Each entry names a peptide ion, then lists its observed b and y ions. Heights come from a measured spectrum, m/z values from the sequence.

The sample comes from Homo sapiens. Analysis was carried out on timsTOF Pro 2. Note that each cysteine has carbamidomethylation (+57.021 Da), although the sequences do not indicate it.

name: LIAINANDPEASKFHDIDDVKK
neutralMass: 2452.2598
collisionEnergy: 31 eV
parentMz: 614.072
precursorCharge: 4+
peak_list:
  227.175: 108  # b2
  275.208: 731  # y2
  298.213: 280  # b3
  374.276: 796  # y3
  489.303: 376  # y4
  525.340: 538  # b5
  666.351: 548  # y11^2+
  717.414: 634  # y6
  766.391: 581  # y13^2+
  814.918: 108  # y14^2+
  825.446: 140  # b8
  872.431: 258  # y15^2+
  922.499: 247  # b9
  929.453: 462  # y16^2+
  964.971: 473  # y17^2+
  969.500: 376  # y8
  1021.993: 1000  # y18^2+
  1116.568: 118  # y9
  1331.695: 215  # y11
  1531.775: 108  # y13

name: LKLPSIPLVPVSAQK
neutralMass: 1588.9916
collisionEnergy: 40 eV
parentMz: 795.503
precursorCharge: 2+
peak_list:
  242.186: 509  # b2
  275.171: 137  # y2
  346.208: 130  # y3
  355.270: 665  # b3
  433.241: 317  # y4
  452.323: 75  # b4
  532.309: 155  # y5
  539.355: 143  # b5
  629.362: 932  # y6
  652.439: 671  # b6
  728.430: 75  # y7
  749.492: 205  # b7
  841.514: 68  # y8
  862.576: 242  # b8
  938.567: 838  # y9
  961.644: 149  # b9
  1051.651: 68  # y10
  1138.683: 522  # y11
  1235.736: 1000  # y12
  1315.835: 329  # b13
  1348.820: 81  # y13
  1443.893: 130  # b14

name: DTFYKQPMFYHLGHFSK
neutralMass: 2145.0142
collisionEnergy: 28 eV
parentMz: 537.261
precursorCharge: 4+
peak_list:
  234.145: 317  # y2
  288.150: 671  # y5^2+
  381.213: 500  # y3
  413.222: 817  # y7^2+
  494.754: 817  # y8^2+
  527.214: 610  # b4
  568.288: 841  # y9^2+
  575.294: 1000  # y5
  633.808: 585  # y10^2+
  682.334: 939  # y11^2+
  688.378: 122  # y6
  783.367: 268  # b6
  825.437: 841  # y7
  988.500: 537  # y8
  1135.568: 890  # y9
  1363.662: 744  # y11

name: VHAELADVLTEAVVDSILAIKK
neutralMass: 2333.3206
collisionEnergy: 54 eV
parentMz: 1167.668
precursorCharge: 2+
peak_list:
  308.172: 338  # b3
  388.292: 620  # y3
  437.214: 916  # b4
  459.329: 479  # y4
  550.298: 155  # b5
  572.413: 563  # y5
  621.336: 1000  # b6
  736.362: 747  # b7
  772.529: 690  # y7
  835.431: 324  # b8
  948.515: 169  # b9
  986.624: 296  # y9
  1049.563: 352  # b10
  1085.693: 451  # y10
  1156.730: 296  # y11
  1178.605: 451  # b11
  1249.642: 155  # b12
  1285.773: 169  # y12
  1386.820: 394  # y13
  1447.779: 141  # b14
  1499.904: 155  # y14
  1562.806: 296  # b15

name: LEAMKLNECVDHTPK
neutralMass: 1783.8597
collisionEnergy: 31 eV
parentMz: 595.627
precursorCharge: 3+
peak_list:
  243.134: 795  # b2
  244.166: 599  # y2
  314.171: 167  # b3
  345.213: 674  # y3
  428.703: 288  # y7^2+
  445.212: 477  # b4
  482.272: 258  # y4
  550.245: 409  # y9^2+
  573.307: 364  # b5
  597.299: 333  # y5
  606.788: 265  # y10^2+
  670.835: 485  # y11^2+
  696.367: 311  # y6
  736.355: 348  # y12^2+
  771.874: 311  # y13^2+
  819.884: 205  # b14^2+
  836.395: 841  # y14^2+
  856.398: 273  # y7
  985.441: 83  # y8
  1089.507: 417  # b9
  1099.484: 1000  # y9
  1212.568: 280  # y10
  1303.602: 265  # b11